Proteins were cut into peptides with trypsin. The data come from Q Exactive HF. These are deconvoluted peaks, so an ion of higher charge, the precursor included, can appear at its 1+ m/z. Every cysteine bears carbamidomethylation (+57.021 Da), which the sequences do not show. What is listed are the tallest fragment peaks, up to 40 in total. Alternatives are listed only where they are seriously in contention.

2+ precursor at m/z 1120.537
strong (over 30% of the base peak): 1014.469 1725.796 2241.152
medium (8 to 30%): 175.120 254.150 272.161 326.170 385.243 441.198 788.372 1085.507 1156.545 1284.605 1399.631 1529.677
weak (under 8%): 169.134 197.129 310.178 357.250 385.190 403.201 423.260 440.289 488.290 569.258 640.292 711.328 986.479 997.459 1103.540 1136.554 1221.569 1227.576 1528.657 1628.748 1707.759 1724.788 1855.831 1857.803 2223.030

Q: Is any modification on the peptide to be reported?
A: No, there is none to report.

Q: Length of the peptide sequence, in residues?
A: Number of residues: 22.

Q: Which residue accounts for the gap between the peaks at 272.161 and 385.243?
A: The gap amounts to 113.082; the matching residue is leucine or isoleucine (L/I) at residue mass 113.084.

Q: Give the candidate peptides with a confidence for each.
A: LSALMPVEDGAAAPEPANAMER
Estimated probability: 99%

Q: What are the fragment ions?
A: 169.134 (internal PV-CO), 175.120 (y1), 197.129 (internal PV), 254.150 (b3-H2O), 272.161 (b3), 326.170 (internal PVE), 357.250 (a4), 385.243 (b4), 403.201 (internal SALM), 441.198 (internal PVED), 569.258 (internal PVEDGA), 788.372 (y7), 1014.469 (y9), 1085.507 (y10), 1156.545 (y11), 1227.576 (y12), 1284.605 (y13), 1399.631 (y14), 1528.657 (y15), 1707.759 (y17-NH3), 1724.788 (y17), 1855.831 (y18)

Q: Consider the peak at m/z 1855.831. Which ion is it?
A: m/z 1855.831 represents y18, namely the last 18 residues (MPVEDGAAAPEPANAMER), charge 1+.

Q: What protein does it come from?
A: Terpene synthase (cyc2, A0ABY3Z9B0), residues 493 to 514.

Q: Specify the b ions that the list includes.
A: b3 and b4.